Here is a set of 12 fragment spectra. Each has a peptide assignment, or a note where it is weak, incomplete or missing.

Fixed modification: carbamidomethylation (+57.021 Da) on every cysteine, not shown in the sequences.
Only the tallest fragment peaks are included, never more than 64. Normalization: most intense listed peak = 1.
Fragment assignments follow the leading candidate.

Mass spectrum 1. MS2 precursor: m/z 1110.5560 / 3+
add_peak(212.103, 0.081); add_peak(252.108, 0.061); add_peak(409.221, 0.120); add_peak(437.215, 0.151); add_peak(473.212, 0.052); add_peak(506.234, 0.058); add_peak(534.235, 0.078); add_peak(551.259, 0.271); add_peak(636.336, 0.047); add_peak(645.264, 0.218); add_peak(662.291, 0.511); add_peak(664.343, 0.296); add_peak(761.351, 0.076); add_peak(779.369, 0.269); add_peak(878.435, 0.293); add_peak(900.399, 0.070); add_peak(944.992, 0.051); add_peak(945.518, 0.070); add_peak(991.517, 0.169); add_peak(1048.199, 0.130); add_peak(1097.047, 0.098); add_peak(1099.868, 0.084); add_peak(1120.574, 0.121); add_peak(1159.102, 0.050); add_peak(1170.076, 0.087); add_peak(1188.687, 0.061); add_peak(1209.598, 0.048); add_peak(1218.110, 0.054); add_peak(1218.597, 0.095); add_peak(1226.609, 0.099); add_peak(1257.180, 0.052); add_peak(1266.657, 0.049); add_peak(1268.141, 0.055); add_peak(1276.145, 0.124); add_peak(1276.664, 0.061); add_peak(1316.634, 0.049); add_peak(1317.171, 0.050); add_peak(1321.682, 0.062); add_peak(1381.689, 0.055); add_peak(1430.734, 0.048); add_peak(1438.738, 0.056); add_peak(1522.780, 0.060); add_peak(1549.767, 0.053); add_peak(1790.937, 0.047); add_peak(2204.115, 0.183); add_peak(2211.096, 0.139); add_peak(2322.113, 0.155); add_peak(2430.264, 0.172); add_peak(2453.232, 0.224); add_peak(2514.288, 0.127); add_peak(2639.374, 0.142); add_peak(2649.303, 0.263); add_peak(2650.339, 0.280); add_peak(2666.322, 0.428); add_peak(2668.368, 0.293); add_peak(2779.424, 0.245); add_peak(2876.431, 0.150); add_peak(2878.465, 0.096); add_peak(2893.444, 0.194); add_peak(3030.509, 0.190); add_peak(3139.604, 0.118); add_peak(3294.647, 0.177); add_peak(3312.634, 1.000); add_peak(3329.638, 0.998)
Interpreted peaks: -
Rank 1: unidentified

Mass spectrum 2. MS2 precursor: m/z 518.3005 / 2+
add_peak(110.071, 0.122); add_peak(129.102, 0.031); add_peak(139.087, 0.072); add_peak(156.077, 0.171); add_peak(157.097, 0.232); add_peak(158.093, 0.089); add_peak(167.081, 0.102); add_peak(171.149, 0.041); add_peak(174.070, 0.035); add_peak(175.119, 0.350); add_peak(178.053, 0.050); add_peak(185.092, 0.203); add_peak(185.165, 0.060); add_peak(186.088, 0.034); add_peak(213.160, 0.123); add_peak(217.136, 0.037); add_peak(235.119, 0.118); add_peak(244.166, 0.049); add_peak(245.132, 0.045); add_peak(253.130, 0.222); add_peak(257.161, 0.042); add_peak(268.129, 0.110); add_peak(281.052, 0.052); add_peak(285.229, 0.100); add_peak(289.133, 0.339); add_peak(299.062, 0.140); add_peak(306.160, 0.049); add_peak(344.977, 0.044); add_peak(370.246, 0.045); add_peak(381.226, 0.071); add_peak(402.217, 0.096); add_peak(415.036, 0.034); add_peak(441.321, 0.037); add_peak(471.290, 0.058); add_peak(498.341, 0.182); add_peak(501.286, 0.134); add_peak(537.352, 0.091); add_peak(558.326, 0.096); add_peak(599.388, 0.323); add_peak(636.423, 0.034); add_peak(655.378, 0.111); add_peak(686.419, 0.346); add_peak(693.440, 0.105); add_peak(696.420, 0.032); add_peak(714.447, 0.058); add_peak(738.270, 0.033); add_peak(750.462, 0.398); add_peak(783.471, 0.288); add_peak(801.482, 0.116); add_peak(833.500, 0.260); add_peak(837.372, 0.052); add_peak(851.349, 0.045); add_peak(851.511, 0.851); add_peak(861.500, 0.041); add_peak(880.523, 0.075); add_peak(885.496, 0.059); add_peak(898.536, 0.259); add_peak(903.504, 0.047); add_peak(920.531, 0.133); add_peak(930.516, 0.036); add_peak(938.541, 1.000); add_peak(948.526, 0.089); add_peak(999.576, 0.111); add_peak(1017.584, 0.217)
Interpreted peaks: -
Rank 1: not identified

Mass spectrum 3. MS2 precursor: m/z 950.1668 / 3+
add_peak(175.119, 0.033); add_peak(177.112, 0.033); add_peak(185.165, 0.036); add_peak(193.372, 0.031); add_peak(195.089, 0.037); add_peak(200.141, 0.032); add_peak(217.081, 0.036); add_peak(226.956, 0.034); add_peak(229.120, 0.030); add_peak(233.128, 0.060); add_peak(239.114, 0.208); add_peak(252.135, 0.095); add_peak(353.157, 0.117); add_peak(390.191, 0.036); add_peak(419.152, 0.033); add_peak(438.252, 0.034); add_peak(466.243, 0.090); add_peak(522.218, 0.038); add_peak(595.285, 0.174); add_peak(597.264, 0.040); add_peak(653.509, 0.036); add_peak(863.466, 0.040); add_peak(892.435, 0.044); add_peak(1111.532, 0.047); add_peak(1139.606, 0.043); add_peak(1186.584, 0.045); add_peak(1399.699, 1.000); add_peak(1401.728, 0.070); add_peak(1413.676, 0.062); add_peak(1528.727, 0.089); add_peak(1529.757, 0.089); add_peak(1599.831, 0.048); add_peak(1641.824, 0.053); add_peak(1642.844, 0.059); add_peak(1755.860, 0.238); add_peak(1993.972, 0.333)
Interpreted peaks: -
Rank 1: no reliable match

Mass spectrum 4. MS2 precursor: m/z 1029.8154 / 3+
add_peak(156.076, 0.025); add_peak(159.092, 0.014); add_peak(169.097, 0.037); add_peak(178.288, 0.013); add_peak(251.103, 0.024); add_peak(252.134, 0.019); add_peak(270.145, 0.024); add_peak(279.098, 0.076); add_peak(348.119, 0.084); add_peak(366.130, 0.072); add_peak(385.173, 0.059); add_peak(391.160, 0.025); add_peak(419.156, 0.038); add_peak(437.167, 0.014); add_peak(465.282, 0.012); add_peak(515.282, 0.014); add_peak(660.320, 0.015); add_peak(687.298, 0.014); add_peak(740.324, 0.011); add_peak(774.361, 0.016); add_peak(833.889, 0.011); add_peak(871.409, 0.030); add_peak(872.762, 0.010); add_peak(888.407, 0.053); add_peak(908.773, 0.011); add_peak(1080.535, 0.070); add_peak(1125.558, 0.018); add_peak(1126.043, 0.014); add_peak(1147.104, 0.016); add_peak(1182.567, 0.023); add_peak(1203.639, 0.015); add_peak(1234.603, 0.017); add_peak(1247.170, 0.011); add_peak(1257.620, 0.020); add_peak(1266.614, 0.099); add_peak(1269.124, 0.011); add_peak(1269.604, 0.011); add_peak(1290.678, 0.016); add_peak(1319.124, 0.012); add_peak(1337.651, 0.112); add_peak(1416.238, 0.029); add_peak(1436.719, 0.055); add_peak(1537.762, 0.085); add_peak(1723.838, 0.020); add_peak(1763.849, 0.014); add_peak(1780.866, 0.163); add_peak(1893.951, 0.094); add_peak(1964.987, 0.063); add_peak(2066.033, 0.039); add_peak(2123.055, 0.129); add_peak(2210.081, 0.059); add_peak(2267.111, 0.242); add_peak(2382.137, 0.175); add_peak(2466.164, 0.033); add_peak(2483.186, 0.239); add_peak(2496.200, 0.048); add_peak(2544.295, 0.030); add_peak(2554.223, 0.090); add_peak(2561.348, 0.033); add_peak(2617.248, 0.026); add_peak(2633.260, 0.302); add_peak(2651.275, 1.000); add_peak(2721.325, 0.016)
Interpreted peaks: -
Rank 1: no reliable match

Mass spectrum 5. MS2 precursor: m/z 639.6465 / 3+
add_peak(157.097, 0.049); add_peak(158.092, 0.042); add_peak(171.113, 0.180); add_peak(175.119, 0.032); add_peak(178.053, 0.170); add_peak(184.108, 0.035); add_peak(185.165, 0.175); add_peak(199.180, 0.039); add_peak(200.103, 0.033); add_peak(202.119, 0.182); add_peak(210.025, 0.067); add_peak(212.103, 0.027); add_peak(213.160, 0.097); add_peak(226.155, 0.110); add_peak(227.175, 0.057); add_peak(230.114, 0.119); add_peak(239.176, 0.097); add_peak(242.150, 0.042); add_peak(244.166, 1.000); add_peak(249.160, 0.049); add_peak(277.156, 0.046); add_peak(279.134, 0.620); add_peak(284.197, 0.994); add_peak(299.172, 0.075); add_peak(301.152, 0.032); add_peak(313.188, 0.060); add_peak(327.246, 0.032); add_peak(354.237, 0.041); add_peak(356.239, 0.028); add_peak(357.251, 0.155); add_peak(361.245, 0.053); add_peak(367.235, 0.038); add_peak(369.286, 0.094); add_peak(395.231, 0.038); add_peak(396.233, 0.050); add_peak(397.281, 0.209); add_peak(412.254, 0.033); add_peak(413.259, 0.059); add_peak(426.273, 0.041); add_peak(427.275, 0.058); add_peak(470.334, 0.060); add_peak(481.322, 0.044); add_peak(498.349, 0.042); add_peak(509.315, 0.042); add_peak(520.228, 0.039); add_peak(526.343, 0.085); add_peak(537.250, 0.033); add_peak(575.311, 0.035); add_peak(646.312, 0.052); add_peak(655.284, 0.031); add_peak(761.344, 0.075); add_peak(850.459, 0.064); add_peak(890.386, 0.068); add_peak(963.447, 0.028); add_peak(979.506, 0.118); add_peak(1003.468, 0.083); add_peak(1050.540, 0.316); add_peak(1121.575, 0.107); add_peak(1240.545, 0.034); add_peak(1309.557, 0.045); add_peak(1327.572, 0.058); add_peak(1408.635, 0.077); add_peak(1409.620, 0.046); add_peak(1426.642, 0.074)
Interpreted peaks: -
Rank 1: no peptide assigned

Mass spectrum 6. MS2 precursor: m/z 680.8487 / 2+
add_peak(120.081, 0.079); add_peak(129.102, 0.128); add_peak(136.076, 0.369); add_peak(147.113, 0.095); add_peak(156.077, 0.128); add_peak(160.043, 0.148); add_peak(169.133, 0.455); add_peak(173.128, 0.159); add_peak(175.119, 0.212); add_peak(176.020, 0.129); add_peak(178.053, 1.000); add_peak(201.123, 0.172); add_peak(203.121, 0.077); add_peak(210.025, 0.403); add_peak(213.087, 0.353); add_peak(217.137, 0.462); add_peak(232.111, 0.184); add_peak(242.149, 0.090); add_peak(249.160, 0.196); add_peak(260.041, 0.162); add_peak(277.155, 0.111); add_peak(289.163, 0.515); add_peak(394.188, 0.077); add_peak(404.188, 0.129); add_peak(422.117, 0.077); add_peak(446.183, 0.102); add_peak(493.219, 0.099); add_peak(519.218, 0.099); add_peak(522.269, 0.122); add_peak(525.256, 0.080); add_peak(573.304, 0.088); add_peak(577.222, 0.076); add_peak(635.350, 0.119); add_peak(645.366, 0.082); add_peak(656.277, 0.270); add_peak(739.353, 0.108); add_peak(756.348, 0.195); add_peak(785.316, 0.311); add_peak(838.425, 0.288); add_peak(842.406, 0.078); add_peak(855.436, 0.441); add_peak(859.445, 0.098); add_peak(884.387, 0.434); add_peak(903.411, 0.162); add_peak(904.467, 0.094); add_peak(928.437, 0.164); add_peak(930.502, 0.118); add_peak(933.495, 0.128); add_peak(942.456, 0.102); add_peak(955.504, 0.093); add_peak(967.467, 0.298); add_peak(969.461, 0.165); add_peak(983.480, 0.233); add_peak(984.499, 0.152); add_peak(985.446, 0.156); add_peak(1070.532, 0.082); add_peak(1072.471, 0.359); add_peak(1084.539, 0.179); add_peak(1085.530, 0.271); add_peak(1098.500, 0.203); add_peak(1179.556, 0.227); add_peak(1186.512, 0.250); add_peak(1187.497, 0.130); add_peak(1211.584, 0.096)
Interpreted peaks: 136.076 [immonium Y] | 175.119 [y1] | 249.160 [a2] | 277.155 [b2] | 522.269 [y4] | 635.350 [y5] | 855.436 [y7] | 1084.539 [y9]
Rank 1: LYTQGYISYPR - high
Intensity explained: 14%; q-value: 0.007; Residues the ladder does not order: L1-Y2, T3-Q4, G5-Y6, S8-P10

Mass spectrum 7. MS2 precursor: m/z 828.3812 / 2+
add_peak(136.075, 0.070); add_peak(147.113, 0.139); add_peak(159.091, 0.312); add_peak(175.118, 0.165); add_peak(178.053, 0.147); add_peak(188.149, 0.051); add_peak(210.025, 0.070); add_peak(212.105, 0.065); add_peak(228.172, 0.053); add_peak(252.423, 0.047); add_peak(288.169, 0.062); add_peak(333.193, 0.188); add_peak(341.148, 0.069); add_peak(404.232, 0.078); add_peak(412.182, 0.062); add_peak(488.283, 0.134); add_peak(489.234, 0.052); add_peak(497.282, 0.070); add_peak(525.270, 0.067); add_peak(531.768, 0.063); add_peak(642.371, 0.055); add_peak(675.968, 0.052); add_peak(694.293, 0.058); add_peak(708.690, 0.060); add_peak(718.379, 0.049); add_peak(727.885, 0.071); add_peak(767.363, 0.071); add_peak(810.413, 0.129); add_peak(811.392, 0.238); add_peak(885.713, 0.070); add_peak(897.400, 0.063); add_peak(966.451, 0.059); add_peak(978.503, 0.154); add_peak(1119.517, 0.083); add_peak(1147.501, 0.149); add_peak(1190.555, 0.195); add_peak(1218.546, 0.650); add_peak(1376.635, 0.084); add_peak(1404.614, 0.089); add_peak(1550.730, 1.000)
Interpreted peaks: -
Rank 1: no peptide assigned

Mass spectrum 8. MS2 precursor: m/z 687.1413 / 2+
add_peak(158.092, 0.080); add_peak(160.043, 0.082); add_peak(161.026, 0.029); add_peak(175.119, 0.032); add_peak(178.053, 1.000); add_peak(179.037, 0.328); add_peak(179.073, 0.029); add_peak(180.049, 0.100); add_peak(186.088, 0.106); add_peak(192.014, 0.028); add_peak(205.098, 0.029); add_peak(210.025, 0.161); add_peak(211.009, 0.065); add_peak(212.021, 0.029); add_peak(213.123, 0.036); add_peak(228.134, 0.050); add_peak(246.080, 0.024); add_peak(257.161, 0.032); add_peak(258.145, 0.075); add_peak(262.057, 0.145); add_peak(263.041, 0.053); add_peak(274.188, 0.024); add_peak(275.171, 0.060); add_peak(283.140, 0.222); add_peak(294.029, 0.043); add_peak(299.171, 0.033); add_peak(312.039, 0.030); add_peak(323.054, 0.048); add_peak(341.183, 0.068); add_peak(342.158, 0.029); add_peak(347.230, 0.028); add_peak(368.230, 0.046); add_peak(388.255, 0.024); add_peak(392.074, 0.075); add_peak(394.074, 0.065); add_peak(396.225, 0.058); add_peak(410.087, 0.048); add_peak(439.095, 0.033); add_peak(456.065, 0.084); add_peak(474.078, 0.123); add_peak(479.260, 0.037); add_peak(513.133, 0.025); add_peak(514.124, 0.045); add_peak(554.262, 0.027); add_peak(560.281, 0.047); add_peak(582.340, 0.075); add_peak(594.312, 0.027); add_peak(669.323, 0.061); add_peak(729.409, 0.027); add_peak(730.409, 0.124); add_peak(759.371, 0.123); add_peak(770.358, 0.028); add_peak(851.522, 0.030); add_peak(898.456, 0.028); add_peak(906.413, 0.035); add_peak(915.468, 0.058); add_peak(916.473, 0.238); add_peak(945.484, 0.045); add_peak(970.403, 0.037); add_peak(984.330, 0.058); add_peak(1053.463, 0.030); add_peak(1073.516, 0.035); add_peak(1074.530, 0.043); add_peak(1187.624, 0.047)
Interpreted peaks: -
Rank 1: not identified

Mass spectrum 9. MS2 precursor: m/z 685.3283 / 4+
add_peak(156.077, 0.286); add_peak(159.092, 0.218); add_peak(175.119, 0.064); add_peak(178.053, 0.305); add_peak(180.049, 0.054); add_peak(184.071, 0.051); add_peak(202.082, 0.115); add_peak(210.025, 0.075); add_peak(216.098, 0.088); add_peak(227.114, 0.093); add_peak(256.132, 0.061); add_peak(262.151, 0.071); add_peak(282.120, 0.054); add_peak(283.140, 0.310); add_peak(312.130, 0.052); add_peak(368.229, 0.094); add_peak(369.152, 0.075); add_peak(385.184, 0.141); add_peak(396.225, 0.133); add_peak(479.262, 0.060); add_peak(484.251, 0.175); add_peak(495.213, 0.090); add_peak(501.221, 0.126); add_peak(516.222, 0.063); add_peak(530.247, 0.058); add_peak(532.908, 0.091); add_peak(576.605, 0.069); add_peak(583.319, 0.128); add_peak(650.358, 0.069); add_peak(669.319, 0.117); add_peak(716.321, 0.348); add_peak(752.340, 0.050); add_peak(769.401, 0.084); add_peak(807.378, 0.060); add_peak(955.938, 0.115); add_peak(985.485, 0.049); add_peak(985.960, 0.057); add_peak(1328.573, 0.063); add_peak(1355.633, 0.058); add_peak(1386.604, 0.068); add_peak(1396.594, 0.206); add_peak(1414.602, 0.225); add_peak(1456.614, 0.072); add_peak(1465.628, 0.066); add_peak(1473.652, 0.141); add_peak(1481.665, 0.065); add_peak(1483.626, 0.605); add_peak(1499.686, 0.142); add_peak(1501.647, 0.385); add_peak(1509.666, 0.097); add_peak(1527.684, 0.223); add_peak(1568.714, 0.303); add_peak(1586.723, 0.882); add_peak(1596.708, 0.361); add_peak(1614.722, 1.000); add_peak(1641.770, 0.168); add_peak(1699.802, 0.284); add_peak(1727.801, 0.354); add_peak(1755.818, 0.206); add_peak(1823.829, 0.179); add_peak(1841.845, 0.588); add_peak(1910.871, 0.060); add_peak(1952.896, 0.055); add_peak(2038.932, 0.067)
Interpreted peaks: -
Rank 1: no reliable match

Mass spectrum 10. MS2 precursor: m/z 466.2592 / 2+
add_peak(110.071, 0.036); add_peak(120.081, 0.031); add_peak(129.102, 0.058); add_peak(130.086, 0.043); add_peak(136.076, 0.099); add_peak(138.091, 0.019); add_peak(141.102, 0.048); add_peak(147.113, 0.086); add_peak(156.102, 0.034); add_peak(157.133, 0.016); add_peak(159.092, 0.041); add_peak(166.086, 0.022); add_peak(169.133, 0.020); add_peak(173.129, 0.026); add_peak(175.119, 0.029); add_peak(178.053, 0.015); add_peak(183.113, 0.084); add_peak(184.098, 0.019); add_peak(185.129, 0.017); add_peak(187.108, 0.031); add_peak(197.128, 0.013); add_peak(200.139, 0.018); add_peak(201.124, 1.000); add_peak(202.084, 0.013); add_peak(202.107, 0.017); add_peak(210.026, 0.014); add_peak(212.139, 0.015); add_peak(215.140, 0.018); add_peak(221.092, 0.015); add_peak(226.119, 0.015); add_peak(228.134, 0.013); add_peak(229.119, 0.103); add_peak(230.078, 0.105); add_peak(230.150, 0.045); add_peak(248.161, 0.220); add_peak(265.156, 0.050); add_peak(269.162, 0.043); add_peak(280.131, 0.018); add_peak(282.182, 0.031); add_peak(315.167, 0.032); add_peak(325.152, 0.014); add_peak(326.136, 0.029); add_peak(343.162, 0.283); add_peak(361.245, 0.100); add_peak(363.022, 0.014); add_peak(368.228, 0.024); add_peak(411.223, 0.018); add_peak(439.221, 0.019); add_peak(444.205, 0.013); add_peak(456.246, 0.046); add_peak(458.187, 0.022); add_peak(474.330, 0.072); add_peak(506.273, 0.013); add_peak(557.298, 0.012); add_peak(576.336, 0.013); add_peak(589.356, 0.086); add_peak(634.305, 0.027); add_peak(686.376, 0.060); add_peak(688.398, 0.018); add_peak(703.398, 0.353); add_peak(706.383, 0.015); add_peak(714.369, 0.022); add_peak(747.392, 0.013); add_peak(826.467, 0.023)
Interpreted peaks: 129.102 [y1-H2O] | 130.086 [y1-NH3] | 147.113 [y1] | 197.128 [int. IT-H2O] | 200.139 [int. LN-CO] | 201.124 [a2] | 202.084 [int. ND-CO] | 215.140 [int. IT] | 228.134 [int. LN] | 229.119 [b2] | 230.078 [int. ND] | 230.150 [y2-H2O] | 248.161 [y2] | 315.167 [a3] | 325.152 [b3-H2O] | 326.136 [b3-NH3] | 343.162 [b3] | 361.245 [y3] | 456.246 [int. LNDL] | 458.187 [b4] | 474.330 [y4] | 589.356 [y5] | 686.376 [y6-NH3] | 703.398 [y6]
Rank 1: DLNDLITK - high
Intensity explained: 73%; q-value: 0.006; Taxon: Mus musculus; Residues the ladder does not order: D1-L2

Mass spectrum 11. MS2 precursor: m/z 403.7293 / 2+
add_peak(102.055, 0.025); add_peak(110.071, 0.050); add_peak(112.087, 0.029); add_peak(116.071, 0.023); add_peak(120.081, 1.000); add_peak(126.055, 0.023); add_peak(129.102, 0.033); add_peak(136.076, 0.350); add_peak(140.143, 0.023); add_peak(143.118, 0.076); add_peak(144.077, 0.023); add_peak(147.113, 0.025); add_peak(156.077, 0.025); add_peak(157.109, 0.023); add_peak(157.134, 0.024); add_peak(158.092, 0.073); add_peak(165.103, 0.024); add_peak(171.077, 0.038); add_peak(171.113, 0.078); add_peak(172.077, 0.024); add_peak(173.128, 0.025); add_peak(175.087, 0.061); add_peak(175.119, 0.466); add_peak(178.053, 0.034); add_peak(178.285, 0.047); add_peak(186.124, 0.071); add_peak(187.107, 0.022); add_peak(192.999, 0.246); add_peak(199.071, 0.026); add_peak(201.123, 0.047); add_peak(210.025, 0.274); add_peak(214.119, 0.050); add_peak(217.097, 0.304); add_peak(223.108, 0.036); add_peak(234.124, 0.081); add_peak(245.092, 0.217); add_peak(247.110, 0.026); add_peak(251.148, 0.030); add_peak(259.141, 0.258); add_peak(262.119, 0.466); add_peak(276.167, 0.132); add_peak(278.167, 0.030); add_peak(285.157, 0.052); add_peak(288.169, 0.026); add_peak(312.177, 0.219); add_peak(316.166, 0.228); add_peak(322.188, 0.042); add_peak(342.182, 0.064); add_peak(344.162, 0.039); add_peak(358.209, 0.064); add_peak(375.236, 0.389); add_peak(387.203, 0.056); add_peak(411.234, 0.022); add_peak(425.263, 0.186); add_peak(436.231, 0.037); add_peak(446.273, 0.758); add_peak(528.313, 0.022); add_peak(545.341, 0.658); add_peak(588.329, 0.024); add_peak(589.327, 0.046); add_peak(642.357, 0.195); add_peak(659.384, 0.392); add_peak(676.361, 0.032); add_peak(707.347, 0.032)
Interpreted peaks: 112.087 [immonium R-NH3] | 120.081 [immonium F] | 143.118 [int. VA-CO] | 157.109 [y1-H2O] | 158.092 [y1-NH3] | 171.113 [int. VA] | 173.128 [int. VT-CO] | 175.119 [y1] | 186.124 [int. NV-CO] | 201.123 [int. VT] | 214.119 [int. NV] | 234.124 [a2] | 245.092 [b2-NH3] | 259.141 [y2-NH3] | 262.119 [b2] | 276.167 [y2] | 285.157 [int. NVA] | 344.162 [b3-NH3] | 358.209 [y3-NH3] | 375.236 [y3] | 446.273 [y4] | 528.313 [y5-NH3] | 545.341 [y5] | 642.357 [y6-NH3] | 659.384 [y6]
Rank 1: FNVAVTR - very high
Intensity explained: 66%; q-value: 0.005; Taxon: Mus musculus; Residues the ladder does not order: none

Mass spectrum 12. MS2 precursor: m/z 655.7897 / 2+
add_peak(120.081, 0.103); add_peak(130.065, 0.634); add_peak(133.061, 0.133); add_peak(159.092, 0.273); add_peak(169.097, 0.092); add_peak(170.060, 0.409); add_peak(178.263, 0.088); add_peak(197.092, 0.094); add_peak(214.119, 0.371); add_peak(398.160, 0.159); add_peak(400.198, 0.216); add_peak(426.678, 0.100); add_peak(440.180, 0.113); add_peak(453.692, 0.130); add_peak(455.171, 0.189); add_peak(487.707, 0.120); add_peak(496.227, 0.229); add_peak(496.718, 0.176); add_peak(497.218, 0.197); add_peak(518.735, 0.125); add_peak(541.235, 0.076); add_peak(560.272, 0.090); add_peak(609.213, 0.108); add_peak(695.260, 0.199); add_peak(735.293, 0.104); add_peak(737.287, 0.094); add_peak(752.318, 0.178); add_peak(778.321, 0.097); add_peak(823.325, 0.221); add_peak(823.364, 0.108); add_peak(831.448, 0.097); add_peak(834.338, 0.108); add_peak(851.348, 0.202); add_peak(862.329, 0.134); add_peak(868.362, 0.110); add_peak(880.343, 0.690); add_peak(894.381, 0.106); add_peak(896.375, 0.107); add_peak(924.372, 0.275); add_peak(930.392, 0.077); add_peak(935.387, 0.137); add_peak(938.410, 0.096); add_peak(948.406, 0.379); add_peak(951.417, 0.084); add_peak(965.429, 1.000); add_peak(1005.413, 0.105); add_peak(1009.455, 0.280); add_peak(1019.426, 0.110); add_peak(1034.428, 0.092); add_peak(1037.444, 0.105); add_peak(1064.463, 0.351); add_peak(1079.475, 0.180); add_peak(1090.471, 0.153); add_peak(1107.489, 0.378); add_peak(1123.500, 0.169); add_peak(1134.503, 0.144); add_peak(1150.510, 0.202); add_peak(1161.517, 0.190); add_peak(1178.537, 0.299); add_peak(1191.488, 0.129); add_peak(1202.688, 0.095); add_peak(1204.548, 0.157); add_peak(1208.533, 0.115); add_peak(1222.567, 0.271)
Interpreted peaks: -
Rank 1: unassigned

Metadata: organism=Mus musculus. Mouse spermatogonial stem cells were differentiated in vitro for 48 h by co-culture with testicular somatic cells, and lysates were used for pull-down with biotinylated histone H3 peptides. Unmodified H3, H3K9me2 and H3S10ph peptide baits (three replicates each) were compared to identify modification-specific binding proteins. Digestion of the proteins employed trypsin. The data come from Orbitrap Fusion Lumos. The software merged each recognised isotope cluster into one peak at charge 1.